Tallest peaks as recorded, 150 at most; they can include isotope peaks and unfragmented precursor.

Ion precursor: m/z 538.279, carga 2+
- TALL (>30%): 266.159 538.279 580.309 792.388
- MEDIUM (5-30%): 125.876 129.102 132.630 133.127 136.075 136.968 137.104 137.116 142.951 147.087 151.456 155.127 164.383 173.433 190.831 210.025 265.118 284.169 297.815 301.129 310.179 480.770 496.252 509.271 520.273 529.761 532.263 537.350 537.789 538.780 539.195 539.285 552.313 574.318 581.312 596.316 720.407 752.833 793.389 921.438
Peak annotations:
m/z 155.127: y1
m/z 284.169: y2
m/z 496.252: y4
m/z 480.770: y8(2+)
m/z 509.271: b4
m/z 580.309: b5
m/z 792.388: b7
m/z 921.438: b8
m/z 137.116: y1-H2O
m/z 266.159: y2-H2O
m/z 265.118: b2-NH3
m/z 552.313: a5
m/z 529.761: precursor-NH3(2+)
m/z 538.279: precursor(2+)
m/z 538.780: precursor(2+)+i
m/z 539.285: precursor(2+)+2i
m/z 581.312: b5+i
m/z 793.389: b7+i
Peptide: DR(+10.01)NLAPDEK(+8.01), 0.99
Calculated monoisotopic mass: 1074.5425 Da | Share of listed intensity explained: 64% | Backbone bonds with an ion: 5 of 8 | From protein: Luc7-like protein 3 (LUC7L3, O95232) | Protein's organism: Homo sapiens

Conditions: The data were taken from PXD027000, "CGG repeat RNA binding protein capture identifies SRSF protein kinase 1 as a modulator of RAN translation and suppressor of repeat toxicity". Derived from Homo sapiens. The sample: strain: HEK293T; material: cells; extract: FLAG pull-down of PP7-tagged RNA. Enzyme: trypsin. Fragmentation: HCD; instrument: Orbitrap Fusion.